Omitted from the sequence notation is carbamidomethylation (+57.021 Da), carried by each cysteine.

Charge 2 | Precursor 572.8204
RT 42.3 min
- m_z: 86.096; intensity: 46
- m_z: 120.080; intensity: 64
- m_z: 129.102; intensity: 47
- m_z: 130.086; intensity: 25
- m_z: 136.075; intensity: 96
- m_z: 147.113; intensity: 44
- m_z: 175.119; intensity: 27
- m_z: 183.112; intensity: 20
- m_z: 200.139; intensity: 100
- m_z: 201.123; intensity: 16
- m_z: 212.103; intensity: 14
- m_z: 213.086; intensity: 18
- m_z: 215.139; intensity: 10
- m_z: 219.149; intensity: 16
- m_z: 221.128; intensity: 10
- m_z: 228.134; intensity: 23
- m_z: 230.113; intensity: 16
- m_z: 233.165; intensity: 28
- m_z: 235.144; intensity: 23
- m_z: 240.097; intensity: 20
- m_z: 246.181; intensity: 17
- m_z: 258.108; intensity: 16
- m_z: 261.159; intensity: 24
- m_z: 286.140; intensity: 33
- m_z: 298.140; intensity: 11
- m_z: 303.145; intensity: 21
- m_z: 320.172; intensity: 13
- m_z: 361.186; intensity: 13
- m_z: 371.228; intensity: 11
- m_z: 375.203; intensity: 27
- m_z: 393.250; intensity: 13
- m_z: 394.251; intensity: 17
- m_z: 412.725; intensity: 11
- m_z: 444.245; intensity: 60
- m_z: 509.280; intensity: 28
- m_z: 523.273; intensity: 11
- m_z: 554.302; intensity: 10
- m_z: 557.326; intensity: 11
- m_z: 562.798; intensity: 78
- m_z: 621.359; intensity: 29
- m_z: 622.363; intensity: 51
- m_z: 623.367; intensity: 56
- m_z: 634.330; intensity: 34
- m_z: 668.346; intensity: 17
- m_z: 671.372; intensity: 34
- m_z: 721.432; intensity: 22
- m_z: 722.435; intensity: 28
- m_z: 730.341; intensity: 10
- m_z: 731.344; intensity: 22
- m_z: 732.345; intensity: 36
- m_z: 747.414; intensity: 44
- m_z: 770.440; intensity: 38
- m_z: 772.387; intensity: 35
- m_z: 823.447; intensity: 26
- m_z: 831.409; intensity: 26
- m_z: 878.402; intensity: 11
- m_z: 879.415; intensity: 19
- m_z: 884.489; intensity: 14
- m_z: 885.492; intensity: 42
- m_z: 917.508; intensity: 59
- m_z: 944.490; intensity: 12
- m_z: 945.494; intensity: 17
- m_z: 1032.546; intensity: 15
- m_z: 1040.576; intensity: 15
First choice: NLFVNLPEAK
Confidence in the match: 99%
Modifications: none | Formula: C53H85N13O15 | Measured neutral mass: 1143.626 Da | Order not shown by the fragments: N1-L2, P7-A9
Annotated peaks: 86.10: imm L/I, 120.08: imm F, 129.10: y1-H2O, 130.09: y1-NH3, 147.11: y1, 200.14: a2, 201.12: y2-NH3, 228.13: b2, 298.14: PEA internal, 361.19: FVN internal, 375.20: b3, 444.25: y4, 557.33: y5, 671.37: y6, 770.44: y7, 917.51: y8
Probable second peptide in the scan: LGDIITFNPR/2 at m/z 573.32, with 175.12: y1, 286.14: b3, 634.33: y5, 747.41: y6, 1032.55: y9

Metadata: The sample was prepared from Prevotella intermedia ATCC 25611 = DSM 20706. The sample: strain: ATCC 25611. The proteins had been digested by trypsin. The instrument used was Orbitrap Fusion Lumos.